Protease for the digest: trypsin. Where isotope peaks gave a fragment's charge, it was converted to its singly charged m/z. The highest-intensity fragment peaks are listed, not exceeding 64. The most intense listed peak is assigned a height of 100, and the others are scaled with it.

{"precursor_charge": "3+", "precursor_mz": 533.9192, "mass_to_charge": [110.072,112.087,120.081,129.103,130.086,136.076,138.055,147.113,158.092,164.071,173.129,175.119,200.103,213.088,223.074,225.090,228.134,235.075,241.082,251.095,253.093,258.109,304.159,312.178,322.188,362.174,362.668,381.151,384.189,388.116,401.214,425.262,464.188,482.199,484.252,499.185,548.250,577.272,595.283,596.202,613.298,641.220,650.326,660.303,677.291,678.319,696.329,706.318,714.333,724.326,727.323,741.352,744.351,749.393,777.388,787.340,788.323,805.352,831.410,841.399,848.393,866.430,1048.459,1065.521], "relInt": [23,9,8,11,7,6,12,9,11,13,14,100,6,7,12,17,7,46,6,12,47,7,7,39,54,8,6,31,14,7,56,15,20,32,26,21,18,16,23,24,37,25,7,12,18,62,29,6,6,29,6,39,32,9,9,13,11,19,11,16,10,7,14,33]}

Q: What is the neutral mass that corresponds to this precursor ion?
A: Neutral mass: 1598.736 Da; formula: (m/z − 1.00728) × 3.

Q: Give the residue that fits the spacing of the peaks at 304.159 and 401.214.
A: The residue mass of proline (P) is 97.053, which matches the gap of 97.055.

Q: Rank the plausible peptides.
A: DHQTLTVQEM[Oxidation]PER (near certain)

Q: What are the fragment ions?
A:
175.119 → y1
678.319 → b6-H2O
401.214 → y3
253.093 → b2
741.352 → y6-CH4SO
613.298 → y5-CH4SO
482.199 → b4
381.151 → b3
696.329 → b6
484.252 → y4-CH4SO
110.072 → imm. H
595.283 → b5
464.188 → b4-H2O
805.352 → y6
677.291 → y5
548.250 → y4
577.272 → b5-H2O
384.189 → y3-NH3
787.340 → y6-H2O
788.323 → y6-NH3
158.092 → y1-NH3
777.388 → b7-H2O
112.087 → imm. R-NH3
304.159 → y2
258.109 → internal QE
228.134 → internal VQ

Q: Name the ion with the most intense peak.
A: The ion observed at m/z 175.119 is y1. It represents the last residue (R), charge 1+.

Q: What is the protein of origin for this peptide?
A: DNA replication licensing factor MCM3 (LOC118269633, A0A2H1WWS3, Spodoptera frugiperda), residues 193 to 205; it is shared, with other genes numbering 1.